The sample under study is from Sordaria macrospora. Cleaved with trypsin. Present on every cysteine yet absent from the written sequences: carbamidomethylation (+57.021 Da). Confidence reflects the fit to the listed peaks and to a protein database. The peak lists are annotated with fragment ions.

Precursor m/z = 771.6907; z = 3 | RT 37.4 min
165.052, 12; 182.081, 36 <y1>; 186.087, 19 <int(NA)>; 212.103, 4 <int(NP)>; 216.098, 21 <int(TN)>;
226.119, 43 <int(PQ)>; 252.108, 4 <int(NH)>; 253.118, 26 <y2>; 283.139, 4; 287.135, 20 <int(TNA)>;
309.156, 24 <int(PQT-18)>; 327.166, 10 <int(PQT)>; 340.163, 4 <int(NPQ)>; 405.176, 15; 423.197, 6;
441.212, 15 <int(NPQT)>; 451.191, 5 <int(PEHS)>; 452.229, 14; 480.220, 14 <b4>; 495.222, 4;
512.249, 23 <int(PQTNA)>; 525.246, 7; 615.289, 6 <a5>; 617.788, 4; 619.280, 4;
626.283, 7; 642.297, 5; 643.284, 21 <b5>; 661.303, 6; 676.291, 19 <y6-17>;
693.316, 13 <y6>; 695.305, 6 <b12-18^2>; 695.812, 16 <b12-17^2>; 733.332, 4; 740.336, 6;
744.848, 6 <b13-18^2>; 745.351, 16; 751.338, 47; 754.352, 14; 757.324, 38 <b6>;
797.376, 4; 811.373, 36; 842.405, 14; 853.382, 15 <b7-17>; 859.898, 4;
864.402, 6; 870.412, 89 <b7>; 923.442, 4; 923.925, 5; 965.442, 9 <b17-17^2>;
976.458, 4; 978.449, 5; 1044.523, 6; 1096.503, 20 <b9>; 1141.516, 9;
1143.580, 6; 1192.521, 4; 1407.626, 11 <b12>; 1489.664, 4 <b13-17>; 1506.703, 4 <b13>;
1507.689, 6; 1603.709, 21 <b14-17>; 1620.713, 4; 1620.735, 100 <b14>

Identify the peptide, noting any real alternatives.
IDNHYNIPEHSSVNPQTNAY [0.99]

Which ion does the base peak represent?
m/z 1620.735 corresponds to b14, i.e. the first 14 residues (IDNHYNIPEHSSVN), charge 1+.

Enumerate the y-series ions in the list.
y1, y2 and y6.

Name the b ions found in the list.
b4, b5, b6, b7, b9, b12, b13 and b14.

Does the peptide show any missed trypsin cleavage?
None were missed.